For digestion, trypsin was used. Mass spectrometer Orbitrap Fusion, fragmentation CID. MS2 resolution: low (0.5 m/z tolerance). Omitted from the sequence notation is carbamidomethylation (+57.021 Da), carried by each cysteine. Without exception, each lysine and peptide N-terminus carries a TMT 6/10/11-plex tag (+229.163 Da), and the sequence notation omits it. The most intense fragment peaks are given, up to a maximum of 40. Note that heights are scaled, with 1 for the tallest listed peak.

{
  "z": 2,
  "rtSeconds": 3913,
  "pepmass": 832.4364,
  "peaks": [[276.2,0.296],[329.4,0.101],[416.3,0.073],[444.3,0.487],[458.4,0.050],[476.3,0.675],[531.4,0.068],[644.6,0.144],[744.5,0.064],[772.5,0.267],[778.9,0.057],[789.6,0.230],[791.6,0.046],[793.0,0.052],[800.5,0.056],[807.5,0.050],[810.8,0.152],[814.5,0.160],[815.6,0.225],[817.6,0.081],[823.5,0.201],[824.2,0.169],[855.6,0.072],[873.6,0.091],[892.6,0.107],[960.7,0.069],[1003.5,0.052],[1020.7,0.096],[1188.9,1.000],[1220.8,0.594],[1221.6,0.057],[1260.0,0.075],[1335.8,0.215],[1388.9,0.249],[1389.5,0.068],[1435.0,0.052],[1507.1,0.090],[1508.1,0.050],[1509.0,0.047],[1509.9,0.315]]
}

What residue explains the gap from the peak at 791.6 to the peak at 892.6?
With a residue mass of 101.0, threonine (T) matches the gap of 101.0.

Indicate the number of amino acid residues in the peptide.
Number of residues: 13.

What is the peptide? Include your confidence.
VDSLQTSLDAETR
Estimated probability: 99%
Also possible: none found

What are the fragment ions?
276.2 [y2] | 476.3 [y4] | 791.6 [y7] | 892.6 [y8] | 1020.7 [y9] | 1220.8 [y11] | 1335.8 [y12] | 329.4 [b1] | 444.3 [b2] | 531.4 [b3] | 644.6 [b4] | 772.5 [b5] | 873.6 [b6] | 960.7 [b7] | 1188.9 [b9] | 1260.0 [b10] | 1388.9 [b11] | 458.4 [y4-H2O] | 1003.5 [y9-NH3] | 855.6 [b6-H2O] | 416.3 [a2] | 744.5 [a5] | 823.5 [precursor-H2O^2] | 1221.6 [y11 isotope]

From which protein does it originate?
Myosin-6 (Myh6, Q02566), residues 1596 to 1608 (shared; other genes: 1).

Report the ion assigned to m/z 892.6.
m/z 892.6 is due to y8, that is, the last 8 residues (TSLDAETR), charge 1+.

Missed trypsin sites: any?
No site was missed.

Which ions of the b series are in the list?
b1, b2, b3, b4, b5, b6, b7, b9, b10 and b11.